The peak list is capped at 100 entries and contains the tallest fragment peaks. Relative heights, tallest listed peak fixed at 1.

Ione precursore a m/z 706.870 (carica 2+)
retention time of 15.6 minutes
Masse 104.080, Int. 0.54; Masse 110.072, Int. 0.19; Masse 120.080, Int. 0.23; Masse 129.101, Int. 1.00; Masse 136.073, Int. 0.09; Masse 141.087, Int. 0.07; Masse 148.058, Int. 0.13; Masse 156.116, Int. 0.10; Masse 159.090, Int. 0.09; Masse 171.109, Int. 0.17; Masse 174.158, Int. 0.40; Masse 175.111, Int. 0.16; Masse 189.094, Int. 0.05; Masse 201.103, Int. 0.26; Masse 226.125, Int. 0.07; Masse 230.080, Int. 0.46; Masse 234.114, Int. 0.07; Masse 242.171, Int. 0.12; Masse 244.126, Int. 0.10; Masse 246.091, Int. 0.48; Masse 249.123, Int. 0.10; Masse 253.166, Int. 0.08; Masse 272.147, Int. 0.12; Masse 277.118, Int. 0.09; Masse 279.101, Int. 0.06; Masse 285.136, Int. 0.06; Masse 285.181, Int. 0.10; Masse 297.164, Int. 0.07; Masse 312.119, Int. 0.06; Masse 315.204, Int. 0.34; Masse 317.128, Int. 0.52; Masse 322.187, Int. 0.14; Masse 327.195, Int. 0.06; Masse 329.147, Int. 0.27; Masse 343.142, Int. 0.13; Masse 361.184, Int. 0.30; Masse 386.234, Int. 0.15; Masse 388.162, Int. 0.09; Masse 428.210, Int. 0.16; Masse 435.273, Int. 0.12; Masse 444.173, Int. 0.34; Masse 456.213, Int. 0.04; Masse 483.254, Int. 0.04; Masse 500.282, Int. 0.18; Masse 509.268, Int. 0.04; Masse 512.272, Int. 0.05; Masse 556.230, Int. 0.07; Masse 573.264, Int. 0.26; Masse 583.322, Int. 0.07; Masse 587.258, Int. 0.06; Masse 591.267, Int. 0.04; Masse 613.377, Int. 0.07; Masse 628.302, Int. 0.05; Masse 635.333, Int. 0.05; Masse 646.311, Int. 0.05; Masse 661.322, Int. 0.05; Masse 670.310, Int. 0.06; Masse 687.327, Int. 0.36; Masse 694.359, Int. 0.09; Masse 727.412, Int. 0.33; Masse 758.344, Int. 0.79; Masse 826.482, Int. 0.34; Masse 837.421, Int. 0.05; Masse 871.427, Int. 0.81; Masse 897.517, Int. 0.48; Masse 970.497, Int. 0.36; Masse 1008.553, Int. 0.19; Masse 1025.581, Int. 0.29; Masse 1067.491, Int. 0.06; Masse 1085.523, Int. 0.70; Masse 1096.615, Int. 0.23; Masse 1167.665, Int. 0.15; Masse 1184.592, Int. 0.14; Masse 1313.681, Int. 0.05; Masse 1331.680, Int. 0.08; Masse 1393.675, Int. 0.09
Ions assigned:
m/z 315.204: y_3 +PAK
m/z 386.234: y_4 +A
m/z 500.282: y_5 +N
m/z 613.377: y_6 +I
m/z 727.412: y_7 +N
m/z 826.482: y_8 +V
m/z 897.517: y_9 +A
m/z 1025.581: y_10 +Q
m/z 1096.615: y_11 +A
m/z 1167.665: y_12 +A
m/z 246.091: b_2 +MN
m/z 317.128: b_3 +A
m/z 388.162: b_4 +A
m/z 587.258: b_6 +QA
m/z 129.101: y_1-H2O
m/z 483.254: y_5-NH3
m/z 1008.553: y_10-NH3
Ranked matches:
#1 MNAAQAVNINAPAK (very high)
Modifications: none; Chemical formula: C59H101N19O19S; Monoisotopic mass: 1411.7242 Da; Matched intensity: 33%; Precursor neutral mass: 1411.725 Da; Residues the ladder does not order: M1-N2, P12-K14

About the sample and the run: The protease used was trypsin.